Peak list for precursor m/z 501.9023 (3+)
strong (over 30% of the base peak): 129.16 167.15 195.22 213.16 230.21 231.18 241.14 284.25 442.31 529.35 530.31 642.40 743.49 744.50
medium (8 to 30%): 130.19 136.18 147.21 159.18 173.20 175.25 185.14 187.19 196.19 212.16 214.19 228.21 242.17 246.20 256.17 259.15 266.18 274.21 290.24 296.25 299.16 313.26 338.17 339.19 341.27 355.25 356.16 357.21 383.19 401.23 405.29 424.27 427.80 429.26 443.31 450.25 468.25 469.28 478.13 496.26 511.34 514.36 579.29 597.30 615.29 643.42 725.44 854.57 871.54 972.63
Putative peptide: EEDGTTQTLSTGHK
Match confidence: 99%
PTMs: none | Calculated mass: 1502.6849 Da | Mass error: +0.1 ppm | Matched intensity: 48% | Backbone bonds with an ion: 10 of 13 | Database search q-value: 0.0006 | Protein match: Uncharacterized protein LOC725061 (LOC725061, A0A7M7LKI9) | Location: 719-732 | Organism: Apis mellifera
Identified fragments:
y(5)+: 529.35
y(7)+: 743.49
b(2)-H2O+: 241.14
y(6)+: 642.40
y(1)-H2O+: 129.16
a(2)+: 231.18
y(2)+: 284.25
y(5)+ M+1: 530.31
y(7)+ M+1: 744.50
y(4)+: 442.31
y(3)+: 341.27
b(3)-H2O+: 356.16
y(1)+: 147.21
precursor-H2O+++: 496.26
y(6)+ M+1: 643.42
y(2)-H2O+: 266.18
y(5)-H2O+: 511.34
y(8)+: 871.54
b(2)+: 259.15
y(4)+ M+1: 443.31
b(6)-H2O+: 615.29
y(9)+: 972.63
y(4)-H2O+: 424.27

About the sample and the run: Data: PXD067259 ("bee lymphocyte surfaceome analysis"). Sample from Apis mellifera. Digestion enzyme: trypsin. Which instrument and fragmentation? Orbitrap Exploris 240 and HCD. Fragment masses are of low resolution, good to about 0.5 m/z.